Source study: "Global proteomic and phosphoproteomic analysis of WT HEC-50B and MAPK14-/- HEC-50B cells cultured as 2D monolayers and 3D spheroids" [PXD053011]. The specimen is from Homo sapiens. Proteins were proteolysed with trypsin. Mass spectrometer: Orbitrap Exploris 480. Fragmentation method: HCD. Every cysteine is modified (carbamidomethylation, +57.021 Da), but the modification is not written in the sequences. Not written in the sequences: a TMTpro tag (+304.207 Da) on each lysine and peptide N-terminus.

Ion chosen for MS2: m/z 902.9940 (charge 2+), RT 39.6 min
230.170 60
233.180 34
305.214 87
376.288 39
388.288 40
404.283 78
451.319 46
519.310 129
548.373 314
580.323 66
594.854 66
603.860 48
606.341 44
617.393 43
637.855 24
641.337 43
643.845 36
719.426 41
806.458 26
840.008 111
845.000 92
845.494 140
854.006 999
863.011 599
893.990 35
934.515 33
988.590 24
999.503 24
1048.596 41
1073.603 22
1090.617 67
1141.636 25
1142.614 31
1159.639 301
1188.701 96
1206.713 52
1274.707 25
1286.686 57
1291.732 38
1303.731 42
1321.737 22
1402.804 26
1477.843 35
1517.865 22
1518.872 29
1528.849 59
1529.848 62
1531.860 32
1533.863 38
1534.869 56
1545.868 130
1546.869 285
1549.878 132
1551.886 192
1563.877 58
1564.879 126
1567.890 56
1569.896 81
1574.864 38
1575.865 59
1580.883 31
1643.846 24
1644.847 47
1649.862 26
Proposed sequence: VDSLSQRS[Phospho]PK
Match confidence: high, 99%
Alternative assignments: nothing close
PTMs: phosphorylation on S8 | Molecular formula: C62[13C]14H132N17[15N]4O26P | Precursor mass error: -0.4 ppm | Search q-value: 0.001 | Taxon: Homo sapiens | Neutral mass: 1803.973 Da | Specificity: one end was not made by the enzyme | Residues whose order the peaks leave open: none
Matched peaks:
305.214: cleaved tag
376.288: a1
404.283: b1
451.319: y1
519.310: b2
548.373: y2
580.323: b8-H3PO4^2
594.854: y8-H3PO4^2
606.341: b3
617.393: y3-H3PO4
643.845: y8^2
719.426: b4
806.458: b5
854.006: precursor-H3PO4^2
893.990: precursor-H2O^2
934.515: b6
988.590: y6-H3PO4
1090.617: b7
1159.639: b8-H3PO4
1188.701: y8-H3PO4
1286.686: y8
1303.731: y9-H3PO4